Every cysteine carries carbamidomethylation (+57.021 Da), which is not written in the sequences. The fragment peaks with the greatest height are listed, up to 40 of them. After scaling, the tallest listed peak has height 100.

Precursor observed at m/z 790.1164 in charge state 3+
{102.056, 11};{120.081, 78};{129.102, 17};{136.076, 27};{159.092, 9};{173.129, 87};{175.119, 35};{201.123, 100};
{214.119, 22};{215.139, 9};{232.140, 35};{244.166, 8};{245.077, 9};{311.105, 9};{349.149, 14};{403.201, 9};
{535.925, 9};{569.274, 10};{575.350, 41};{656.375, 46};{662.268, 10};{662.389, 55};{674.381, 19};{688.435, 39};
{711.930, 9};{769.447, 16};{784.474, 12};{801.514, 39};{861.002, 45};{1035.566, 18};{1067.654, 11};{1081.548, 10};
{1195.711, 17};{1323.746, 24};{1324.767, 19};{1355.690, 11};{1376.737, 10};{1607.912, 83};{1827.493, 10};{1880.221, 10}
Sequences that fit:
* SIVNSFIANVGAGAGLIKPLVDGR (confidence 0.90)
Modified residues: none
Formula: C106H178N30O31
Calculated monoisotopic mass: 2367.3274 Da
Bond coverage: 11 of 23
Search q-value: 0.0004
From protein: Dynein heavy chain, putative (Tb11.02.0760, Q386I6)
Protein positions: 960-983
Taxon: Trypanosoma brucei
Observed mass: 2367.327 Da
Peak annotations: b2 at 201.12 | a2 at 173.13 | y17 at 1607.91 | imm(F) at 120.08 | y14(2+) at 662.39 | y6 at 656.38 | y18(2+) at 861.00 | y1 at 175.12 | y2 at 232.14 | int VN at 214.12 | y12 at 1195.71 | int NSF at 349.15 | y7 at 784.47 | y10 at 1067.65 | y15(2+) at 711.93

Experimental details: The sample originates from Trypanosoma brucei. Sample conditions: material: cells; time: bloodstream form. The digest was prepared with trypsin. Data acquired on Q Exactive. Processing: isotope clusters collapsed and converted to charge 1; other peaks left as measured.